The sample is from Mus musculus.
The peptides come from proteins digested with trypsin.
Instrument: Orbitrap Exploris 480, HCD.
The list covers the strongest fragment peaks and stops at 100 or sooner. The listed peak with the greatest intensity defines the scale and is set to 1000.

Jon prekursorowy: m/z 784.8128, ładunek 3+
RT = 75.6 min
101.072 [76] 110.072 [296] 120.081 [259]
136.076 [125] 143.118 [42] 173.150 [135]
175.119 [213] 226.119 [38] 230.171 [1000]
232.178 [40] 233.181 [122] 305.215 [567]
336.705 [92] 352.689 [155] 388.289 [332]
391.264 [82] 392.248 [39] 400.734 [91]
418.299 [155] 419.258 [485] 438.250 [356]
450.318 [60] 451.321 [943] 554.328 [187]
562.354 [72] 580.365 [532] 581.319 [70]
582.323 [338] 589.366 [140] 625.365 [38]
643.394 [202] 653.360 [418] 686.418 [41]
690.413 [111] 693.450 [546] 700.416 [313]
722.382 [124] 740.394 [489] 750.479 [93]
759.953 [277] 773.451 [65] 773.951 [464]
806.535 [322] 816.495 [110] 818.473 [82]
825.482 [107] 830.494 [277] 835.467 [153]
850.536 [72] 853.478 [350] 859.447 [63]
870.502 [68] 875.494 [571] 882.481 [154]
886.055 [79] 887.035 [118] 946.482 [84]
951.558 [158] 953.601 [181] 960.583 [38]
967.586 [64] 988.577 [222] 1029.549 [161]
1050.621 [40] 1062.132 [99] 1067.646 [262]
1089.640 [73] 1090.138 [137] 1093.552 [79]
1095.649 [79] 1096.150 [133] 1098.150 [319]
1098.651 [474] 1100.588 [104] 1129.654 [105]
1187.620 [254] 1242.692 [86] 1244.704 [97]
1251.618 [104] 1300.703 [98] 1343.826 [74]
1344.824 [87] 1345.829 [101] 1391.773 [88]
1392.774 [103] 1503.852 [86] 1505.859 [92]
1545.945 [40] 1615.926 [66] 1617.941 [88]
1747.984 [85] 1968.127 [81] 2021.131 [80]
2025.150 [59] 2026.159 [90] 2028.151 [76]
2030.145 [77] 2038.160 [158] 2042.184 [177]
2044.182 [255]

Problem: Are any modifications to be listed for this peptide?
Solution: Yes, modified as follows: a TMTpro tag on the N-terminus, a TMTpro tag on K6 and a TMTpro tag on K12.

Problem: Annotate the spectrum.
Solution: y(1) (451.321), whole tag (305.215), y(3) (693.450), y(2) (580.365), b(4) (740.394), b(1) (419.258), b(8)^2 (773.951), b(3) (653.360), b(5) (853.478), b(2) (582.323), y(4) (806.535), b(7)^2 (700.416), b(9)^2 (830.494), y(6) (1067.646), imm(F) (120.081), b(6)^2 (643.394), a(2) (554.328), y(5) (953.601), b(11)^2 (951.558), b(5)-H2O (835.467), imm(Y) (136.076), b(4)-H2O (722.382), b(10)^2 (887.035), a(5) (825.482), y(7)^2 (750.479), a(1) (391.264), y(10)^2 (886.055), y(2)-H2O (562.354), y(9)^2 (850.536), y(11)^2 (967.586), y(6)-NH3 (1050.621), a(3) (625.365)

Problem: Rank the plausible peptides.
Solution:
  [+304.2071]-NYASIK[+304.2071]NFLLEK[+304.2071] | 0.99

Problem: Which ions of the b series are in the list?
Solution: b1, b2, b3, b4, b5, b6, b7, b8, b9, b10 and b11.

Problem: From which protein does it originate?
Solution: Cytochrome P450 2C37 (Cyp2c37, P56654), residues 236 to 247.

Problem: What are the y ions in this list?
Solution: y1, y2, y3, y4, y5, y6, y7, y9, y10 and y11.